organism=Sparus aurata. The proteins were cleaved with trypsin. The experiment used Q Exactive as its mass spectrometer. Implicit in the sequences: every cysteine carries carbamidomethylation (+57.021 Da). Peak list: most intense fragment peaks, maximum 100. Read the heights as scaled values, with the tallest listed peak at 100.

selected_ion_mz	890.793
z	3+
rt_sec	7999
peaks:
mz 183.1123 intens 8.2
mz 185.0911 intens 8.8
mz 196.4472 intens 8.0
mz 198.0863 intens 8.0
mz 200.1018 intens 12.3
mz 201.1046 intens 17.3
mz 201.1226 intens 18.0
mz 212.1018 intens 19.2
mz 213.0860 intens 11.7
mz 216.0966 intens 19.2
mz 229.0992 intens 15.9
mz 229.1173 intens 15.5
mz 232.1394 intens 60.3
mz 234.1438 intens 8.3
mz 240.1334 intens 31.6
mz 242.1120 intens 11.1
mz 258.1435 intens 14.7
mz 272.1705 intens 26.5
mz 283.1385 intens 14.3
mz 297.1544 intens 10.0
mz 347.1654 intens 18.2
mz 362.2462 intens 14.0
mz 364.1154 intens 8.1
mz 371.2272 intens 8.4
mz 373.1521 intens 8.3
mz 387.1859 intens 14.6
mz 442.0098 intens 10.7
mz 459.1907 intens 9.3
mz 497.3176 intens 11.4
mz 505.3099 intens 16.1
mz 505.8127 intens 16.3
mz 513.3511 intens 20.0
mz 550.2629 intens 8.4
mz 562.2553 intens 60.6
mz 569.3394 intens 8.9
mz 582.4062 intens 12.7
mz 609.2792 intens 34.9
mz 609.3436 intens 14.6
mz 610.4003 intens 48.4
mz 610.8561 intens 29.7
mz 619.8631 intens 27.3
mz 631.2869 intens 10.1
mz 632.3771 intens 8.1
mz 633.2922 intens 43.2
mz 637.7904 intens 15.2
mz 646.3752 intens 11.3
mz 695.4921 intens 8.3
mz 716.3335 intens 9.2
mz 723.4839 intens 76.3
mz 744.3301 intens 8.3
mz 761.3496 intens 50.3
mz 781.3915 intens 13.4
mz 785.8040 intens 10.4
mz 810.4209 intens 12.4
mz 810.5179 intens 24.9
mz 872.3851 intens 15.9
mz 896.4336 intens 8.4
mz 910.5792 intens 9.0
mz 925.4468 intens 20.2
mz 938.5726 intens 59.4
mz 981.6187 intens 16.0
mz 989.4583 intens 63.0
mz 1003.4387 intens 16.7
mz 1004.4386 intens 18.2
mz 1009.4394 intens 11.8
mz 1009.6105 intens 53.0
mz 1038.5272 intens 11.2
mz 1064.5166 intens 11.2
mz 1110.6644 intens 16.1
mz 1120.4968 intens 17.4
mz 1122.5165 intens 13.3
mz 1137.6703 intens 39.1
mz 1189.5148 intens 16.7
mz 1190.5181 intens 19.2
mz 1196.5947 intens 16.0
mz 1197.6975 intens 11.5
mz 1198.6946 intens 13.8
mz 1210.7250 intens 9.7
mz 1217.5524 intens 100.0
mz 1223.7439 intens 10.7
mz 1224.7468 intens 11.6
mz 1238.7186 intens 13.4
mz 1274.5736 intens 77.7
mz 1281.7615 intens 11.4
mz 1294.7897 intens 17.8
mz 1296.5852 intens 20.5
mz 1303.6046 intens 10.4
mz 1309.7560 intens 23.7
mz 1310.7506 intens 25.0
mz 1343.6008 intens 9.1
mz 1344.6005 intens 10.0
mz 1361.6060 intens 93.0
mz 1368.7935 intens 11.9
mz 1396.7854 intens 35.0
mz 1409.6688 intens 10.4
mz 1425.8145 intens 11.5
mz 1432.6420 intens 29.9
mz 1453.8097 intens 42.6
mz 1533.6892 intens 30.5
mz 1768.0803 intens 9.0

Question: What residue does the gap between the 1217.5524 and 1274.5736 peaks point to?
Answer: Peak-to-peak difference 57.0212; matches glycine (G), residue mass 57.0215.

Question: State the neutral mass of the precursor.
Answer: 2669.357 Da, obtained as 3 × (m/z − 1.00728).

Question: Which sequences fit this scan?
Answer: RLLNLLSQAQTASGPMVEQASQDGR
Match confidence: 99%

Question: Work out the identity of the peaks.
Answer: 232.1394 = y2 | 347.1654 = y3 | 562.2553 = y5 | 633.2922 = y6 | 761.3496 = y7 | 989.4583 = y9 | 1120.4968 = y10 | 1217.5524 = y11 | 609.2792 = y11 2+ | 1274.5736 = y12 | 637.7904 = y12 2+ | 1361.6060 = y13 | 1432.6420 = y14 | 1533.6892 = y15 | 497.3176 = b4 | 610.4003 = b5 | 723.4839 = b6 | 362.2462 = b6 2+ | 810.5179 = b7 | 938.5726 = b8 | 1009.6105 = b9 | 505.3099 = b9 2+ | 1137.6703 = b10 | 569.3394 = b10 2+ | 1238.7186 = b11 | 619.8631 = b11 2+ | 1309.7560 = b12 | 1396.7854 = b13 | 1453.8097 = b14 | 744.3301 = y7-NH3 | 872.3851 = y8-H2O | 1343.6008 = y13-H2O | 610.8561 = b11-H2O 2+ | 646.3752 = b12-H2O 2+ | 582.4062 = a5 | 695.4921 = a6 | 910.5792 = a8 | 981.6187 = a9 | 1210.7250 = a11 | 1281.7615 = a12 | 1368.7935 = a13 | 1425.8145 = a14 | 183.1123 = internal-LS-H2O | 198.0863 = internal-SQ-H2O | 200.1018 = internal-QA | 201.1046 = internal-PM-CO | 201.1226 = internal-LS | 216.0966 = internal-SQ | 229.0992 = internal-PM | 229.1173 = internal-VE | 242.1120 = internal-SGP | 373.1521 = internal-SGPM | 505.8127 = b9 2+ iso1 | 1310.7506 = b12 iso1 | 1344.6005 = y13-H2O iso1

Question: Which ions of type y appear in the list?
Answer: y2, y3, y5, y6, y7, y9, y10, y11, y12, y13, y14 and y15.

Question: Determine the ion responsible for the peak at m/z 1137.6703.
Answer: It is b10 at m/z 1137.6703: the first 10 residues (RLLNLLSQAQ), charge 1+.

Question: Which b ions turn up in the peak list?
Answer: b4, b5, b6, b7, b8, b9, b10, b11, b12, b13 and b14.